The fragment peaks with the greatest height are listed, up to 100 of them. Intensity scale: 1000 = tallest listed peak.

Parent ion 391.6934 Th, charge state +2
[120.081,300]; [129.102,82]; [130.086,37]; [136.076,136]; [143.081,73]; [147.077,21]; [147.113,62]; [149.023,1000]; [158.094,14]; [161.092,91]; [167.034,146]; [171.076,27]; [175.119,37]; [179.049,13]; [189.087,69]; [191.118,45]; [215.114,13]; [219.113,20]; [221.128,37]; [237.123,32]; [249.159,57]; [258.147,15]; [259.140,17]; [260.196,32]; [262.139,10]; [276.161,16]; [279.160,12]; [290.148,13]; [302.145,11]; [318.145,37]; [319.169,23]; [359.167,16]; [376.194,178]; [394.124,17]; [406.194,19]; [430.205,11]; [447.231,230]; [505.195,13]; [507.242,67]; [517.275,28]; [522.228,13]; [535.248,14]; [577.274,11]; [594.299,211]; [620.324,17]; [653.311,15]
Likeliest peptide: STFAGSGR (99%)
Mods: none | Formula: C32H51N11O12 | Mass error: +0.5 ppm | Intensity explained: 38% | Bonds covered: 5 of 7 | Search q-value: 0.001 | Measured neutral mass: 781.372 Da
Annotation:
immonium F	120.081
y5	447.231
y6	594.299
y4	376.194
a2	161.092
b2	189.087
y1	175.119
b3-H2O	318.145
b2-H2O	171.076
y3	319.169
y4-NH3	359.167
y1-NH3	158.094
y2-NH3	215.114
y5-NH3	430.205
y3-NH3	302.145
y6-NH3	577.274

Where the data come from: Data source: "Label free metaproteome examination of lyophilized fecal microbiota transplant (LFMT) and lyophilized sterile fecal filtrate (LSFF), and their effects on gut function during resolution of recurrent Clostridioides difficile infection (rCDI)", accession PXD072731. Sample species: Homo sapiens. Products resuspended in water, centrifuged into soluble and insoluble fractions; SDS boiling, bead-beating, FASP trypsin/LysC digestion, C18 cleanup; label-free DDA on Vanquish Neo nanoLC with EASY-Spray C18 column and Orbitrap Exploris 480. Protease: trypsin. Which instrument and fragmentation? Orbitrap Exploris 480 and HCD.